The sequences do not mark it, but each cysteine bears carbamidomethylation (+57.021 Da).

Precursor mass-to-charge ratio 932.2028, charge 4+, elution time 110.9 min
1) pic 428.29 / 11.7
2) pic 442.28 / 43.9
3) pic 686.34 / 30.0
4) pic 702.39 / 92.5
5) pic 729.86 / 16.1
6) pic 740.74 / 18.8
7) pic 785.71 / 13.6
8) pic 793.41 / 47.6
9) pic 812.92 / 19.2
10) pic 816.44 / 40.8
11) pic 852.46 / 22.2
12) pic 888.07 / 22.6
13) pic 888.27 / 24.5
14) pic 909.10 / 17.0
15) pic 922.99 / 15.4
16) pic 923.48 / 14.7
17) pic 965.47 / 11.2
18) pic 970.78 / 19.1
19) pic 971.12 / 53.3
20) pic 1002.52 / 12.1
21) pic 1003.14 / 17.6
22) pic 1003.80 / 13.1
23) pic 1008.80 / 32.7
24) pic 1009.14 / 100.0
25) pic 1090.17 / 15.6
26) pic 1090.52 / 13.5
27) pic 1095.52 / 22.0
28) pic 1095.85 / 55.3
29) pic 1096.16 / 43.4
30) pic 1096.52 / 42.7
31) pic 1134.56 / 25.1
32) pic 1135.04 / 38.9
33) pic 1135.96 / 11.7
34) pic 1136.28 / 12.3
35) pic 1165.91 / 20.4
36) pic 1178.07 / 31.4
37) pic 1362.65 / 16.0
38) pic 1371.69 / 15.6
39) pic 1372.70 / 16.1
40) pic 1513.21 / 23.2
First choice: RLDRTPSQQSNILDN(+0.98)GQEDVSPSGQWNPYPLGR (moderate, 80%)
Precursor neutral mass: 3724.782 Da
Peak labels:
702.39 y6
1095.85 b29+++ isotope
442.28 y4
816.44 y7
1008.80 b27+++
1178.07 b21++
686.34 y12++
1134.56 b20++
1095.52 b29+++
812.92 b14++
970.78 b26+++
729.86 y13++
1372.70 y12 isotope
1362.65 b25++
1371.69 y12
785.71 b21+++
1002.52 y8
965.47 y17++

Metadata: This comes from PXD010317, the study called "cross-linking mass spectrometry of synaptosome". Biological source: Mus musculus. Sample conditions: run type: fraction series; strain: C57BL/6; material: hippocampus; extract: synaptosome fraction; treatment: DSSO cross-linking; fraction: SCX fraction 19. The protease here was trypsin. Peptides were fragmented with CID and the spectra were recorded on LTQ Orbitrap Elite.